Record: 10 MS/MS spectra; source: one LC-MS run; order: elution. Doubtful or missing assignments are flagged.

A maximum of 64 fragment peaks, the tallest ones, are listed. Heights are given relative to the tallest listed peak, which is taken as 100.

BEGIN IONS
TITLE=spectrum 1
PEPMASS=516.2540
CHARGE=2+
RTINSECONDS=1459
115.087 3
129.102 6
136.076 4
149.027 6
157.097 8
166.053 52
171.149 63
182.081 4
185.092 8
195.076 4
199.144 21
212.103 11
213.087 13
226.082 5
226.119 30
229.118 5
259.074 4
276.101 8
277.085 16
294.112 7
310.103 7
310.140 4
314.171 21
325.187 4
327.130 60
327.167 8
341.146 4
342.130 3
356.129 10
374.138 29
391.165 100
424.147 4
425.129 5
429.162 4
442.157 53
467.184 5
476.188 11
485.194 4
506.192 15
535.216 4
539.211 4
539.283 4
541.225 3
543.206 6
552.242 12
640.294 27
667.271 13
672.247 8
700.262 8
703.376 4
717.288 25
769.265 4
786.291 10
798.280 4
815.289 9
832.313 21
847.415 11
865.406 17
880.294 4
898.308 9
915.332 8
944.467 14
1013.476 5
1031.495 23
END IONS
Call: SPSQDQEKL, 40%
Assignments: a2 = 157.097, b2 = 185.092, y7 = 847.415, y8 = 944.467, parent = 1031.495
Another precursor seems to contribute: VVDPNDPQM(+15.99) (2+, m/z 515.73): y1 = 166.053, b2 = 199.144, y2 = 294.112, b3 = 314.171, y3 = 391.165, y4 = 506.192, b6 = 640.294, y6 = 717.288, y7 = 832.313, b8 = 865.406

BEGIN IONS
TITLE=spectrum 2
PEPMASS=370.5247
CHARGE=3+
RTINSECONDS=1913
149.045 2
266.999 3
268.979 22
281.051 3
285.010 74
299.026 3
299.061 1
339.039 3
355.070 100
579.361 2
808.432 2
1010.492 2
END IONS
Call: VSDNDIRKY, 90%
PTMs: none
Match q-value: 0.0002
Protein: Transitional endoplasmic reticulum ATPase (VCP, P55072)
Assignments: y4 = 579.361, y6 = 808.432, y8 = 1010.492

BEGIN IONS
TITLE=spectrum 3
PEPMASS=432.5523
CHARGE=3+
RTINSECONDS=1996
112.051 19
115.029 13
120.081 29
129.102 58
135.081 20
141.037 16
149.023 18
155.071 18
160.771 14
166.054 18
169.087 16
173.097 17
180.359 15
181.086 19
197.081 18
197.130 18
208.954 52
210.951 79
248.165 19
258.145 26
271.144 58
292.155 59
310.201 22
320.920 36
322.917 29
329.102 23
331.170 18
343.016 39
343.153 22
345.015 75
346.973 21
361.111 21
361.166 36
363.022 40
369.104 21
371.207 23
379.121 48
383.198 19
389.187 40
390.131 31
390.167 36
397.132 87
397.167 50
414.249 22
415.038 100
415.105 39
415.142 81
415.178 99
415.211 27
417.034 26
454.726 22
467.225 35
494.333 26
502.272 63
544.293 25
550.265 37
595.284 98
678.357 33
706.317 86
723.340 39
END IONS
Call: KEMIAQQREY, 99%
PTMs: none
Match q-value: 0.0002
Protein: Survival of motor neuron-related-splicing factor 30 (SMNDC1, O75940)
Assignments: b2 = 258.145, b3 = 389.187, b7^2+ = 415.211, y3 = 467.225, b4 = 502.272, y4 = 595.284, y5-NH3 = 706.317, y5 = 723.340

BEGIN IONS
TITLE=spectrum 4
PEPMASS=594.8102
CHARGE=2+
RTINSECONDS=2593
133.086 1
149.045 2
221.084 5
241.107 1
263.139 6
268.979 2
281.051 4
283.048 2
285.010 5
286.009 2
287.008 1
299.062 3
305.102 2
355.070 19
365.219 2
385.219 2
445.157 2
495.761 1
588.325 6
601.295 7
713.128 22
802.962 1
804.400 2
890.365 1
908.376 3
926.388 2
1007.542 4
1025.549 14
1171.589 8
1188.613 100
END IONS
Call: RLDTDHLRY, 90%
PTMs: none
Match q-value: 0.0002
Protein: Arf-GAP with Rho-GAP domain, ANK repeat and PH domain-containing protein 1 (ARAP1, Q96P48)
Assignments: b3 = 385.219, b8-NH3^2+ = 495.761, y4 = 588.325, b5 = 601.295, y6 = 804.400, b8 = 1007.542, parent = 1188.613

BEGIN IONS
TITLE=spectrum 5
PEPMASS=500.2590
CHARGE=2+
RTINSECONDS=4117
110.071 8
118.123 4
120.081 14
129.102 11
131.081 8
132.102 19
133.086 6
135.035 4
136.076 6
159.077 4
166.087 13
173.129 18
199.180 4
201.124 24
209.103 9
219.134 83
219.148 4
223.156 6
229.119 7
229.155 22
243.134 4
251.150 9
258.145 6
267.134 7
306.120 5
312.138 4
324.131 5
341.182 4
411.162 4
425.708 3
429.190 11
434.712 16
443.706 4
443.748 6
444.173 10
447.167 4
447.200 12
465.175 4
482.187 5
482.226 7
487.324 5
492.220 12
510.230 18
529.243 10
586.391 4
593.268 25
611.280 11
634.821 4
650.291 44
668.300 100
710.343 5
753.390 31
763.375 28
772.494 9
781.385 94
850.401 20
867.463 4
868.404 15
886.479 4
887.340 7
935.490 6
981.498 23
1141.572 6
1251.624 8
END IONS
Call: HADSVTGLSL, 99%
PTMs: none
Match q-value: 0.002
Protein: U5 small nuclear ribonucleoprotein 40 kDa protein (SNRNP40, Q96DI7)
Assignments: H immonium = 110.071, int. TG-CO = 131.081, y1 = 132.102, int. TG = 159.077, y2-H2O = 201.124, b2 = 209.103, y2 = 219.134, int. VTG = 258.145, b3-H2O = 306.120, b3 = 324.131, b4 = 411.162, b9-H2O^2+ = 425.708, b9^2+ = 434.712, b5-H2O = 492.220, b5 = 510.230, b6-H2O = 593.268, b6 = 611.280, b7-H2O = 650.291, b7 = 668.300, a8 = 753.390, b8-H2O = 763.375, b8 = 781.385, b9-H2O = 850.401

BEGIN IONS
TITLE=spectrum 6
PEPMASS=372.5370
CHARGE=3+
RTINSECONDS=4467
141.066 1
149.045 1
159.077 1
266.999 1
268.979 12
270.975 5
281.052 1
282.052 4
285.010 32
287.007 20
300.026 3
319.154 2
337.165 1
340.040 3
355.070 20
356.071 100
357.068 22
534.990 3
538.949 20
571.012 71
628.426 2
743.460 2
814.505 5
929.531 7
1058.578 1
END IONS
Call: GEDARIRLW, 90%
PTMs: none
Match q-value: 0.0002
Protein: Coronin-7 (CORO7, P57737)
Assignments: a2 = 159.077, y5 = 743.460, y6 = 814.505, y7 = 929.531, y8 = 1058.578

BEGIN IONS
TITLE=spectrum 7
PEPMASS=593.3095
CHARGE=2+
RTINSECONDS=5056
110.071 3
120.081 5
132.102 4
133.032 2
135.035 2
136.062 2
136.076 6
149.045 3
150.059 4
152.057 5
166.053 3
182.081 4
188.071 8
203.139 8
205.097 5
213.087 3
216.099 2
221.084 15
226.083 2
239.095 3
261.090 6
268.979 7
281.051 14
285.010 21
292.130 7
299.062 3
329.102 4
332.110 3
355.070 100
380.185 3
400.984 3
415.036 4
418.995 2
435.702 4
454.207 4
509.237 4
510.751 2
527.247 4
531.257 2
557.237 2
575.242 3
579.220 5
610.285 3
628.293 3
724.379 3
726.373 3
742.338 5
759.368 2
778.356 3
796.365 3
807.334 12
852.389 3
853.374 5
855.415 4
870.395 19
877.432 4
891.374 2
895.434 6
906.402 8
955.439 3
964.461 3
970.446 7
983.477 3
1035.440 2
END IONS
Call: NPDSITNQIAL, 90%
PTMs: none
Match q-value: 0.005
Protein: Structural maintenance of chromosomes protein 4 (SMC4, Q9NTJ3)
Assignments: y1 = 132.102, y2 = 203.139, b5-H2O = 509.237, b5 = 527.247, b6-H2O = 610.285, b6 = 628.293, b7 = 742.338, b8-H2O = 852.389, b8-NH3 = 853.374, b8 = 870.395, b9 = 983.477
Another precursor seems to contribute: HYDYIDVEM (2+, m/z 592.75): y1 = 150.059, b4 = 579.220, b6 = 807.334, b7 = 906.402, b8 = 1035.440

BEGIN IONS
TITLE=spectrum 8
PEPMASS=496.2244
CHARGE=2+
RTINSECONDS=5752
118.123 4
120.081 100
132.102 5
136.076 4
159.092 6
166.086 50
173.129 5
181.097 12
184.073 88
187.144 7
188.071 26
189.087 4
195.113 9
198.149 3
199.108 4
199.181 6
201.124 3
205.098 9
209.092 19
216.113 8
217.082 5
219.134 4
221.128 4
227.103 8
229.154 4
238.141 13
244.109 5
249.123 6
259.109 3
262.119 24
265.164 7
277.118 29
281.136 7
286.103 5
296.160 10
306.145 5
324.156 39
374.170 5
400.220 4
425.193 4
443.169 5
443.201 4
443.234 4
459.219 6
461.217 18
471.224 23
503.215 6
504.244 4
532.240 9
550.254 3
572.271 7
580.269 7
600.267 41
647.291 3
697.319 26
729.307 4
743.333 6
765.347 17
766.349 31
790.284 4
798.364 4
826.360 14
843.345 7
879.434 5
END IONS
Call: EPPPEFEF, 95%
PTMs: none
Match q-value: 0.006
Protein: Splicing factor 3A subunit 1 (SF3A1, Q15459)
Assignments: F immonium = 120.081, y1 = 166.086, int. PP = 195.113, a2 = 199.108, b2-H2O = 209.092, b2 = 227.103, y2-H2O = 277.118, a3 = 296.160, b3-H2O = 306.145, b3 = 324.156, int. PEF = 374.170, int. PPEF = 471.224, int. PEFE = 503.215, b5-H2O = 532.240, b5 = 550.254, int. PPEFE = 600.267, b6 = 697.319, y6 = 765.347, a7 = 798.364, b7 = 826.360

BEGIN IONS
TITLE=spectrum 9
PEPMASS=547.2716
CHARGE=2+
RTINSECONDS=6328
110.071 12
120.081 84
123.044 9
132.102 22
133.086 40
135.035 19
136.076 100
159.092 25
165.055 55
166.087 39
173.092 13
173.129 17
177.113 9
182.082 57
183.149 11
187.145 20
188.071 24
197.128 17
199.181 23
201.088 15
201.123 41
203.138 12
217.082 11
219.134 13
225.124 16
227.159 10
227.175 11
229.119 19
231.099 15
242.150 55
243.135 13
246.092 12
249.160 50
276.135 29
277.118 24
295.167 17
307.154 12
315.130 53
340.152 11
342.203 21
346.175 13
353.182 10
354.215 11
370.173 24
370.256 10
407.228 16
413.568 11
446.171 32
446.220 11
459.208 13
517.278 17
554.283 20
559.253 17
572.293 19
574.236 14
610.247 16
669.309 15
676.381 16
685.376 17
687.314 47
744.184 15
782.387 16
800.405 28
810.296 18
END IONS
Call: AENMIQLQF, 99%
PTMs: none
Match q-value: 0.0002
Protein: Interferon-induced GTP-binding protein Mx2 (MX2, P20592)
Assignments: F immonium = 120.081, y1 = 166.087, a2 = 173.092, b2 = 201.088, y2-H2O = 276.135, y2-NH3 = 277.118, b3 = 315.130, y3 = 407.228, b4 = 446.171, y4-H2O = 517.278, b5 = 559.253, b6-H2O = 669.309, b6 = 687.314, b7-H2O = 782.387, b7 = 800.405

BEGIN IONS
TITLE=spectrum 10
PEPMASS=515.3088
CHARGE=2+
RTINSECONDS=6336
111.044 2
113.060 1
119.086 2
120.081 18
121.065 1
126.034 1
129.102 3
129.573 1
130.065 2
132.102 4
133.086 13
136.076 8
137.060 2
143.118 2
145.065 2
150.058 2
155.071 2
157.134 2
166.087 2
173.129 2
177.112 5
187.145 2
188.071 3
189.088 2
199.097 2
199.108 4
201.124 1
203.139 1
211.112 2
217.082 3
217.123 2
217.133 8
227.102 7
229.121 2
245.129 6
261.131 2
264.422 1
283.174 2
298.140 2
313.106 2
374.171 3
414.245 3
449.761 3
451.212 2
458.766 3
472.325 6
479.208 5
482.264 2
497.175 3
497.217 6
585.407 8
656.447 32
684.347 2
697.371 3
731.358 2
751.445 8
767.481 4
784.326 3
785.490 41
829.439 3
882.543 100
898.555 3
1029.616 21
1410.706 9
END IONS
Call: FPEALRLAL, 99%
PTMs: none
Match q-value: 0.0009
Protein: 26S proteasome non-ATPase regulatory subunit 2 (PSMD2, Q13200)
Assignments: F immonium = 120.081, y1 = 132.102, int. PE-CO = 199.108, y2 = 203.139, a2 = 217.133, int. PE = 227.102, b2 = 245.129, int. PEA = 298.140, b3 = 374.171, b7^2+ = 414.245, b8^2+ = 449.761, y4 = 472.325, y5 = 585.407, y6 = 656.447, b6-NH3 = 697.371, y7-H2O = 767.481, y7 = 785.490, y8 = 882.543, parent = 1029.616

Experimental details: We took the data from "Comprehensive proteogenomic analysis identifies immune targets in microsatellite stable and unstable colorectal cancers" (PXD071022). The sample was prepared from Homo sapiens. Recorded for this sample: material: primary tumor tissue (rectum); clinical group: rectum adenocarcinoma; extract: HLA class I peptides (W6/32 immunoprecipitation). The peptides were not produced by a protease digestion step. Source instrument: Orbitrap Ascend.